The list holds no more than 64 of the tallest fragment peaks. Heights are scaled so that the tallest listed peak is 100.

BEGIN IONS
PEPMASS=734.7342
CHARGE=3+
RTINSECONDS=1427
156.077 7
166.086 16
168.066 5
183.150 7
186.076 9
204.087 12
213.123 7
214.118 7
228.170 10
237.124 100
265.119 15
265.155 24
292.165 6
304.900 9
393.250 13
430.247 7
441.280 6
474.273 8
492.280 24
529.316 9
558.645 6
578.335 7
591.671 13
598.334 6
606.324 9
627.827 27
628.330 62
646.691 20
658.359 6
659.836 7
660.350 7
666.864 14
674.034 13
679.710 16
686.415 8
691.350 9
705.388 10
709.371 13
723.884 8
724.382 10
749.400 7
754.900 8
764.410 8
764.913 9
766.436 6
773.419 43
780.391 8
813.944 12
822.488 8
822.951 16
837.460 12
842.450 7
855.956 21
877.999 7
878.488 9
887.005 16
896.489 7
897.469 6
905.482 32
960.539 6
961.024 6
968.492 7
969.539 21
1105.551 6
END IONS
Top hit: TYKVNVHSDKAHKAMVKVF (prob. 0.99)
Modifications: none | Chemical formula: C100H160N28O26S | Backbone bonds with an ion: 10 of 18 | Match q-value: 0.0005 | Protein match: Uncharacterized protein (HERILL_LOCUS7955, A0A7R8UQI8) | Position in protein: 516-534 | Species: Hermetia illucens | Neutral mass: 2201.181 Da | Order taken from the database: T1-Y2, K3-V4, S8-H12, A14-V16
Peak labels:
237.124: a2+
905.482: b16++
492.280: b4+
265.155: y2+
166.086: y1+
265.119: b2+
393.250: y3+
705.388: b6+
606.324: b5+
822.488: y7+
474.273: b4-H2O+
754.900: b13++
430.247: int(KAMV)
749.400: y13++
842.450: b7+
896.489: y16-H2O++
960.539: y17-H2O++
441.280: int(KVNV)

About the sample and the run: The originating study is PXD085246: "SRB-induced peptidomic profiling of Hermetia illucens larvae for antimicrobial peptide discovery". The sample was taken from Hermetia illucens. Digestion: none; peptides measured without protease treatment. Spectra were recorded on Q Exactive HF-X using HCD fragmentation.